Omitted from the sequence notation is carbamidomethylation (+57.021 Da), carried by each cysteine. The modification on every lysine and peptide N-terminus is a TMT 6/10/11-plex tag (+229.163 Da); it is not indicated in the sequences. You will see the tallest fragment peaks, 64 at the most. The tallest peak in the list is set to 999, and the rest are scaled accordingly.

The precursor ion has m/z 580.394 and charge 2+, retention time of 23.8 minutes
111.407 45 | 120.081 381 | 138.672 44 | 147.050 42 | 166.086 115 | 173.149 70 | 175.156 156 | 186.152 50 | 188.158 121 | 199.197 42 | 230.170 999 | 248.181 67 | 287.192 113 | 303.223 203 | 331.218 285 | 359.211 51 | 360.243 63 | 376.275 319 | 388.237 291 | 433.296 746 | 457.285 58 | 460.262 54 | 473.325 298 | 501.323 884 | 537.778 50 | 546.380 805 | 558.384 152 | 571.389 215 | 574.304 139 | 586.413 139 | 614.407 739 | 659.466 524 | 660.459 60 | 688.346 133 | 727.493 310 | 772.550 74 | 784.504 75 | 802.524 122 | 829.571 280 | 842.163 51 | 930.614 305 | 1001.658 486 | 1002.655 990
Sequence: TGLIIGK
Match probability: 99%
Lower-ranked matches: nothing close
Modified residues: only the fixed ones | Bond coverage: 6 of 6 | Neutral mass: 1158.773 Da
Matched peaks:
230.17  intact tag
303.22  a1
331.22  b1
360.24  a2
376.28  y1
388.24  b2
433.30  y2
473.33  a3
501.32  b3
546.38  y3
571.39  precursor-H2O(2+)
586.41  a4
614.41  b4
659.47  y4
727.49  b5
772.55  y5
784.50  b6
829.57  y6

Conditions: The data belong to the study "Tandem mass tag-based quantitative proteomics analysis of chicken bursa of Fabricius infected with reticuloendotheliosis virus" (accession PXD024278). The sample material stems from Gallus gallus. The sample: strain: specific-pathogen-free chicken; material: bursa of Fabricius; fraction: 5. Protein cleavage by trypsin. Acquired on Q Exactive Plus with HCD.